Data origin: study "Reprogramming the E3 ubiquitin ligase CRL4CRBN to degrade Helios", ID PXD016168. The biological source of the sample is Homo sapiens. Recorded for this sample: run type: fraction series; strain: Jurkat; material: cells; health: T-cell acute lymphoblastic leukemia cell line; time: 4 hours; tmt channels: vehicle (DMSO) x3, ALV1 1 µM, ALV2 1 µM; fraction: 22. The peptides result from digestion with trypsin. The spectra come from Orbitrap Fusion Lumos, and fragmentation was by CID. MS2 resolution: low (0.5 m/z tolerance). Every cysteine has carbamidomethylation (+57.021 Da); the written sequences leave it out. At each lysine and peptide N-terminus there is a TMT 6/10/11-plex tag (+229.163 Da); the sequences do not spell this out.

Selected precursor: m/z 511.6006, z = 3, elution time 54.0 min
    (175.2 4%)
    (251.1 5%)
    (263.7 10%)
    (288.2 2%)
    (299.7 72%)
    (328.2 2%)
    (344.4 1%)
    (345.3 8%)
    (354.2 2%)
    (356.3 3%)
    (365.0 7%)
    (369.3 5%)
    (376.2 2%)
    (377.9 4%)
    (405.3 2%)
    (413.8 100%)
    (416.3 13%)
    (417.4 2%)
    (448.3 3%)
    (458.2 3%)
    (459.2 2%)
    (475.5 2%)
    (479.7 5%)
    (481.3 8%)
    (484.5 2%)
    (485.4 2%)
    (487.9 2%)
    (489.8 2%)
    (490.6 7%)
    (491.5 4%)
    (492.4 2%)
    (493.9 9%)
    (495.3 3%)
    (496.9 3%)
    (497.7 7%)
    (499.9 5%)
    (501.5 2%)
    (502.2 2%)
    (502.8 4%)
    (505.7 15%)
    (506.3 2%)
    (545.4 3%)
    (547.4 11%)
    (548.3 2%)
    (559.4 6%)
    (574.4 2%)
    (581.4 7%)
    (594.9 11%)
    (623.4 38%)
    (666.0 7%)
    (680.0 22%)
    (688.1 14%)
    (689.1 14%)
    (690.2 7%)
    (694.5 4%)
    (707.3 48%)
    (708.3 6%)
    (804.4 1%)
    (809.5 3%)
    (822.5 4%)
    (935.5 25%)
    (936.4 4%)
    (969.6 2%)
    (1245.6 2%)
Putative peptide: RPDLDCMAGLR
Reliability: 0.99
Molecular formula: C60[13C]4H110N19[15N]O19S2 | Calculated mass: 1531.7802 Da | Explained intensity: 73% | Backbone bonds with an ion: 9 of 10 | From protein: Centrosomal protein of 78 kDa (CEP78, Q5JTW2) | Protein's organism: Homo sapiens | Measured neutral mass: 1531.780 Da
What each peak is:
b5++	413.8
b3++	299.7
y6	707.3
b9++	623.4
y8	935.5
b10++	680.0
parent-H2O+++	505.7
y4	416.3
b8++	594.9
y5	547.4
b6++	493.9
y3	345.3
b3-NH3	581.4
b7++	559.4
y6 13C	708.3
y1	175.2
y7	822.5
b4-NH3	694.5
y8 13C	936.4
b5-NH3	809.5
b4++	356.3
y10++	574.4
b9	1245.6
y2	288.2
y4 13C	417.4
y5 13C	548.3